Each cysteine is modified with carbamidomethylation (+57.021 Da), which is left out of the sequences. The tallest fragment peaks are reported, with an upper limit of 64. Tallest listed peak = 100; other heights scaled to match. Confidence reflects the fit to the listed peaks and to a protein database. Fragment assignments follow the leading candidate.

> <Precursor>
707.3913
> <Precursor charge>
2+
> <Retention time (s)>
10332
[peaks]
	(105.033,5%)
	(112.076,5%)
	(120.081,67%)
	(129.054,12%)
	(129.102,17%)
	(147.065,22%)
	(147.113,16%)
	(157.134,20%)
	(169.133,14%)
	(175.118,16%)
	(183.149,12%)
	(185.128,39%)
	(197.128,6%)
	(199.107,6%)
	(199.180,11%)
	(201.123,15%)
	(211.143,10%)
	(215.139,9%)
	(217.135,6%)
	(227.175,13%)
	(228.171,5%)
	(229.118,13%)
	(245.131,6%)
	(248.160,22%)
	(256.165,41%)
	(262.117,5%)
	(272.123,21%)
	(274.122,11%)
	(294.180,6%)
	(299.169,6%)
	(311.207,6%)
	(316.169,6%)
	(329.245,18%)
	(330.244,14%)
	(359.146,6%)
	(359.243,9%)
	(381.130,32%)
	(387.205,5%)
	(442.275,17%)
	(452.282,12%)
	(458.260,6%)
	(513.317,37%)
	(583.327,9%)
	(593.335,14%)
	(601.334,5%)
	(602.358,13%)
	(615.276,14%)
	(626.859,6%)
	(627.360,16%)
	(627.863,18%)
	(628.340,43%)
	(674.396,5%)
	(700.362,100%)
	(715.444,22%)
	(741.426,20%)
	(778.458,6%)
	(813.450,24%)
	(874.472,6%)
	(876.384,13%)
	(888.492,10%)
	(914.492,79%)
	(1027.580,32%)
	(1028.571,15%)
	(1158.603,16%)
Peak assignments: 157.13: a2; 175.12: y1; 185.13: b2; 228.17: a3; 256.17: b3; 274.12: int(AAM); 316.17: int(AML); 359.24: y3; 387.21: b4; 583.33: b6-H2O; 601.33: b6; 700.36: y6; 813.45: y7; 914.49: y8; 1027.58: y9; 1158.60: y10
Peptide: LAAMLTLPEDLAR
Confidence in the match: 99%
PTMs: none
Formula: C62H108N16O19S
Precursor error: -1.2 ppm
Share of listed intensity explained: 38%
Backbone bonds with an ion: 8 of 12
Observed mass: 1412.768 Da
Stretches of unproven order: L1-A2, P8-D10, L11-A12

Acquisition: Sample species: Homo sapiens. Experimental condition: material: colorectal tissue, microdissected cells (FFPE); clinical group: adenoma. The protease used was trypsin. The method of fragmentation was HCD.